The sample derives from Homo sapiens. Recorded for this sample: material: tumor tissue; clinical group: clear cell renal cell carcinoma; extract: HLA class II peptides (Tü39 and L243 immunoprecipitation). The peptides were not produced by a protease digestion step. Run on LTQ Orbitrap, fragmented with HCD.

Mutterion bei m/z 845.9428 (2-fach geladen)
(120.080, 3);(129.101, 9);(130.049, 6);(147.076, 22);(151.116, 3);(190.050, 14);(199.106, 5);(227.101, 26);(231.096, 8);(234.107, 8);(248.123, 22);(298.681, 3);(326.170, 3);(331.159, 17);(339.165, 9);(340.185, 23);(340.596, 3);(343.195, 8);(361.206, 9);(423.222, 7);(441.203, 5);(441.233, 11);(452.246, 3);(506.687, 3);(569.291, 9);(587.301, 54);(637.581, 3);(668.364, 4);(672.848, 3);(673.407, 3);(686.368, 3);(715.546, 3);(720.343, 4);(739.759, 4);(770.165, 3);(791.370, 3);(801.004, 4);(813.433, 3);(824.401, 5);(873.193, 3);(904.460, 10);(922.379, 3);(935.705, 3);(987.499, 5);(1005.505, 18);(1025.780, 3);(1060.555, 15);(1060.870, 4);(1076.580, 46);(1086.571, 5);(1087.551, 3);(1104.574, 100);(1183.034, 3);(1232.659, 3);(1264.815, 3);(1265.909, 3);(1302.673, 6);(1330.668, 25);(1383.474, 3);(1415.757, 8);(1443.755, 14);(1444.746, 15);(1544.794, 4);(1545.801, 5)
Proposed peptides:
* GSQQYRALTVPELTQ [confident, 99%]
Elemental formula: C73H119N21O25 | Matched intensity: 74% | Bonds covered: 8 of 14 | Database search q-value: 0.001 | Order taken from the database: G1-R6, P11-E12
Matched peaks:
- 130.049: y1-NH3
- 147.076: y1
- 199.106: internal-PE-CO
- 227.101: internal-PE
- 231.096: y2-NH3
- 248.123: y2
- 326.170: internal-VPE
- 340.185: internal-PEL
- 343.195: y3-H2O
- 361.206: y3
- 441.233: internal-PELT
- 569.291: y5-H2O
- 587.301: y5
- 668.364: y6-H2O
- 686.368: y6
- 720.343: b6
- 791.370: b7
- 904.460: b8
- 987.499: b9-H2O
- 1005.505: b9
- 1076.580: a10
- 1086.571: b10-H2O
- 1087.551: b10-NH3
- 1104.574: b10
- 1302.673: a12
- 1330.668: b12
- 1415.757: a13
- 1443.755: b13
- 1444.746: b13 isotope
- 1544.794: b14
- 1545.801: b14 isotope